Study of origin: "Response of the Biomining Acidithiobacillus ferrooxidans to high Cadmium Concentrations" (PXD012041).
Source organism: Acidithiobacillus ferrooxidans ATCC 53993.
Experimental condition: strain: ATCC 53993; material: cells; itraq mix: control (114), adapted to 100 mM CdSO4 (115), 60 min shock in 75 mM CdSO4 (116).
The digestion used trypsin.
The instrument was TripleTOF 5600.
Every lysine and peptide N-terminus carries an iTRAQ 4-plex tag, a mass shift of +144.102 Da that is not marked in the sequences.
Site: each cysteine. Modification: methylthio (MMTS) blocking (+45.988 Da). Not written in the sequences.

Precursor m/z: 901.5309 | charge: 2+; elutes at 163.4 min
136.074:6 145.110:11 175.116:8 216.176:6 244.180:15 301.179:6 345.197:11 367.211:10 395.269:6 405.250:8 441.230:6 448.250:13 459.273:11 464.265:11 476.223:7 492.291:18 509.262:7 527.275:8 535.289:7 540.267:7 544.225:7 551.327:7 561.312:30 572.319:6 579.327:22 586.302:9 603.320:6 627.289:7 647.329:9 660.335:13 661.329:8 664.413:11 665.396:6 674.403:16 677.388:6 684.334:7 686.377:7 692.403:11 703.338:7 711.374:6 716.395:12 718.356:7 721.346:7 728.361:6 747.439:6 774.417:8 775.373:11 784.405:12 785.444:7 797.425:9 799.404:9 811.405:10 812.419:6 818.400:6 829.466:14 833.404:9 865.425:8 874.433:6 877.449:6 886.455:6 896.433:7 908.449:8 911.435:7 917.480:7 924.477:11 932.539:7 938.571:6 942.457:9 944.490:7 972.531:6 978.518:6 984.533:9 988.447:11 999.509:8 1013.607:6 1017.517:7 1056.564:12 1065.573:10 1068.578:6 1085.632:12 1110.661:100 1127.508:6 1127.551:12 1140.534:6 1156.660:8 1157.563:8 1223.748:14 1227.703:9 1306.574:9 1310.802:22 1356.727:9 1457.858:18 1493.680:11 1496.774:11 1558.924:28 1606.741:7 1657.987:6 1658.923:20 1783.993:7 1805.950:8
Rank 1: VTFSLPLALIQAQTR (99%)
PTMs: only the fixed ones
Formula: C80[13C]3H140N21[15N]O22
Calculated mass: 1801.0584 Da
Precursor mass error: -6.2 ppm
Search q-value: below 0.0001
Protein: 4-hydroxy-3-methylbut-2-enyl diphosphate reductase (ispH, B5ERJ7)
Taxon: Acidithiobacillus ferrooxidans
Stretches of unproven order: L7-L9, Q11-T14
Ions assigned:
m/z 145.11: tag ion
m/z 175.12: y1
m/z 244.18: b1
m/z 492.29: b3
m/z 551.33: a4
m/z 561.31: b4-H2O
m/z 579.33: b4
m/z 586.30: y5-NH3
m/z 603.32: y5
m/z 664.41: a5
m/z 674.40: b5-H2O
m/z 692.40: b5
m/z 716.40: y6
m/z 1013.61: y9
m/z 1110.66: y10
m/z 1223.75: y11
m/z 1310.80: y12
m/z 1457.86: y13
m/z 1558.92: y14